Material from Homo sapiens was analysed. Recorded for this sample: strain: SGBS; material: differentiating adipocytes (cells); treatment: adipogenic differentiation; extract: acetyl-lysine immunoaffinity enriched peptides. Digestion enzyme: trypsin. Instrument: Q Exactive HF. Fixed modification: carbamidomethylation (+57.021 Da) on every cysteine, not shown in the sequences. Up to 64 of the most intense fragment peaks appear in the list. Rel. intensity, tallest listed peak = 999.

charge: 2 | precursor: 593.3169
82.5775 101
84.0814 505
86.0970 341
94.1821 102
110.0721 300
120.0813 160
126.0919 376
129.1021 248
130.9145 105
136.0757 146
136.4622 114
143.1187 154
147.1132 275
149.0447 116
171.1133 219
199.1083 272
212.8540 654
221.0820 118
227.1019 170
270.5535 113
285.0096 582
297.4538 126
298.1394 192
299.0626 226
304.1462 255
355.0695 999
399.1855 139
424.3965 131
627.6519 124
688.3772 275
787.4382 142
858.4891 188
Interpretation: TPEAVK[Acetyl]ANWK [99%]
Modifications: acetylation on K6
Elemental formula: C54H84N14O16
Bonds covered: 5 of 9
From protein: Peroxisomal multifunctional enzyme type 2 (HSD17B4, P51659)
Order taken from the database: T1-P2, K6-W9
Fragment ions: y1 (147.1132), y5 (688.3772), y6 (787.4382), y7 (858.4891), b2 (199.1083), b4 (399.1855), y1-H2O (129.1021), a2 (171.1133), imm(K-NH3) (84.0814), imm(K(ac)-NH3) (126.0919), imm(K(ac)) (143.1187)